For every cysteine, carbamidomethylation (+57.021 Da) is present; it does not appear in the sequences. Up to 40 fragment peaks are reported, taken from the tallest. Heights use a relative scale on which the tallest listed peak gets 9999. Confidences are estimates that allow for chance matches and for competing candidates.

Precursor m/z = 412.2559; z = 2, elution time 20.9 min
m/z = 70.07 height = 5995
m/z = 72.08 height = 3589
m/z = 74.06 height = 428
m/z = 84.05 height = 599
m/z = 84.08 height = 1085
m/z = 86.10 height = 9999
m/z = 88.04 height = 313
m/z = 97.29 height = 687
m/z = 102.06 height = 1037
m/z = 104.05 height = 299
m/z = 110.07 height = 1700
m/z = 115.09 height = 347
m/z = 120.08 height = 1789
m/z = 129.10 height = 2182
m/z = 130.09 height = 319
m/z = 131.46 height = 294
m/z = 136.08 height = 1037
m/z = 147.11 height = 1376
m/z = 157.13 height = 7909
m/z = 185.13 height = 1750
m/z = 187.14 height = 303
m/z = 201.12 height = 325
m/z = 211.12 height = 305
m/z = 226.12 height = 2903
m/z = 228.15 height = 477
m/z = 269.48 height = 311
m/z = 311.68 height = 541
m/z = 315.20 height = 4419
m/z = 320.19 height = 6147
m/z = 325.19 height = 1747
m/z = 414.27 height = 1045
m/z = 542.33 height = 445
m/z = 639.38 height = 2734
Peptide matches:
1) ALPQVPAK, very high, 99%
Modified residues: none; Formula: C38H66N10O10; Calculated monoisotopic mass: 822.4963 Da; Mass error: +1.1 ppm; Backbone bonds with an ion: 5 of 7; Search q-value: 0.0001; Protein: Probable peptidoglycan D,D-transpeptidase FtsI (ftsI, B8H0A0); Residues: 128-135; Organism: Caulobacter vibrioides; Neutral mass: 822.497 Da; Order not fixed by the main ion series: A1-L2, P6-A7
Explained peaks:
70.07,Imm-P
72.08,Imm-V
84.05,Imm-Q-NH3
84.08,Imm-K-NH3
86.10,Imm-L/I
129.10,y1-H2O
130.09,y1-NH3
147.11,y1
157.13,a2
185.13,b2
201.12,y2-NH3
226.12,internal PQ
311.68,y6-NH3 2+
315.20,y3
320.19,y6 2+
325.19,internal PQV
414.27,y4
542.33,y5
639.38,y6

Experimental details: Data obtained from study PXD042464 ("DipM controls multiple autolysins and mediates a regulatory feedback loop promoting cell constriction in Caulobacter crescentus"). Sample: Caulobacter vibrioides. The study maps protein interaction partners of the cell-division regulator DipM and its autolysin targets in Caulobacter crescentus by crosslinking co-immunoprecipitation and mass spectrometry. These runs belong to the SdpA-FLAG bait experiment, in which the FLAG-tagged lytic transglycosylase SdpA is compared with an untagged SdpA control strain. Sample conditions: strain: NA1000 derivative; material: cells; extract: anti-FLAG co-immunoprecipitation after formaldehyde crosslinking. Proteins were digested with trypsin. Fragmentation was carried out by HCD, with Q Exactive Plus as the instrument.